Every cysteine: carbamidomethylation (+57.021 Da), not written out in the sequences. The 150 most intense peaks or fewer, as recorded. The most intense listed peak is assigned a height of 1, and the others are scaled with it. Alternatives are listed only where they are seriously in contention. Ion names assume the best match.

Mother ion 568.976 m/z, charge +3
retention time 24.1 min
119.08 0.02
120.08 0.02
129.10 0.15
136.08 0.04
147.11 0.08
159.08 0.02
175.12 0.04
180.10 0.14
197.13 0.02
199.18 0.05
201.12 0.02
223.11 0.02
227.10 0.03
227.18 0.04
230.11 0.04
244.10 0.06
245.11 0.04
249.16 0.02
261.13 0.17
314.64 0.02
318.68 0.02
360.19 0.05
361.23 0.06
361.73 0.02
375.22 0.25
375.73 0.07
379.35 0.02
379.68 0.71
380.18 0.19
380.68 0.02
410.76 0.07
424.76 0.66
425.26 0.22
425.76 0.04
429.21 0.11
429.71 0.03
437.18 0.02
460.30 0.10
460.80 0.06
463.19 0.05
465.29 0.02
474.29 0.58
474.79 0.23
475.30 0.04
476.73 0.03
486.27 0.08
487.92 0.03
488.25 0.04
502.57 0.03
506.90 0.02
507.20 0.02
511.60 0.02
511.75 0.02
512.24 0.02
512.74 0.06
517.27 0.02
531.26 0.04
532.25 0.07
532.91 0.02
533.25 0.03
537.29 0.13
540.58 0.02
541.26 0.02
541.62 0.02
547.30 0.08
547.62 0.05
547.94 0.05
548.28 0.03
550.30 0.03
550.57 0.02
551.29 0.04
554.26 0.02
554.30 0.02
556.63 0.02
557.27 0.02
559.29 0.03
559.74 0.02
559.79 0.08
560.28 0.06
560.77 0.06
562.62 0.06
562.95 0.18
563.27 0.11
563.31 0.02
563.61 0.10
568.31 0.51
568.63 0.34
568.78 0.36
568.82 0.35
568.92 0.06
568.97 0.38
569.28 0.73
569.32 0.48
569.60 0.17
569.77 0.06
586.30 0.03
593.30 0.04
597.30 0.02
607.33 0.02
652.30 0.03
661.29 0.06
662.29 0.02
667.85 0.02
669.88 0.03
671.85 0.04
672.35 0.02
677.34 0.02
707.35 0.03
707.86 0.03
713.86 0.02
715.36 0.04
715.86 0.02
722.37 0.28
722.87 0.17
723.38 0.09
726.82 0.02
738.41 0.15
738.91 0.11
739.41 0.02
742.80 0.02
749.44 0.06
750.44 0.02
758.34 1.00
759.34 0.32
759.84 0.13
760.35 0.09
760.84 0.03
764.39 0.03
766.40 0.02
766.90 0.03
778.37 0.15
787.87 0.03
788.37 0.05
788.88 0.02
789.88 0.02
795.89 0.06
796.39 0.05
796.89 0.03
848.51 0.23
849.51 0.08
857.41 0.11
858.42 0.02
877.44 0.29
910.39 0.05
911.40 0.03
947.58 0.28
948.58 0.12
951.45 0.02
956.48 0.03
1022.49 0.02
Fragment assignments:
- 175.12: y1
- 532.25: y4
- 661.29: y5
- 758.34: y6
- 379.68: y6(2+)
- 857.41: y7
- 429.21: y7(2+)
- 956.48: y8
- 669.88: y11(2+)
- 738.41: y12(2+)
- 230.11: b2
- 318.68: b5(2+)
- 749.44: b6
- 375.22: b6(2+)
- 848.51: b7
- 424.76: b7(2+)
- 947.58: b8
- 474.29: b8(2+)
- 465.29: b8-H2O(2+)
- 197.13: VP internal
- 199.18: LL-CO internal
- 227.10: PE internal
- 227.18: LL internal
- 375.73: b6(2+) isotope
- 380.18: y6(2+) isotope
- 380.68: y6(2+) 2nd isotope
- 425.26: b7(2+) isotope
- 425.76: b7(2+) 2nd isotope
- 429.71: y7(2+) isotope
- 474.79: b8(2+) isotope
- 475.30: b8(2+) 2nd isotope
- 533.25: y4 isotope
- 662.29: y5 isotope
- 738.91: y12(2+) isotope
- 739.41: y12(2+) 2nd isotope
- 750.44: b6 isotope
- 759.34: y6 isotope
- 760.35: y6 2nd isotope
- 849.51: b7 isotope
- 858.42: y7 isotope
- 948.58: b8 isotope
Likeliest peptide: TQHRLLVVPENENR, 0.99
PTMs: none | Theoretical neutral mass: 1703.9067 Da | Explained intensity: 42% | Bonds covered: 9 of 13 | Observed mass: 1703.906 Da

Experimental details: Experimental condition: run type: standard. The data were collected using HCD fragmentation. Sample: chemically synthesised peptides.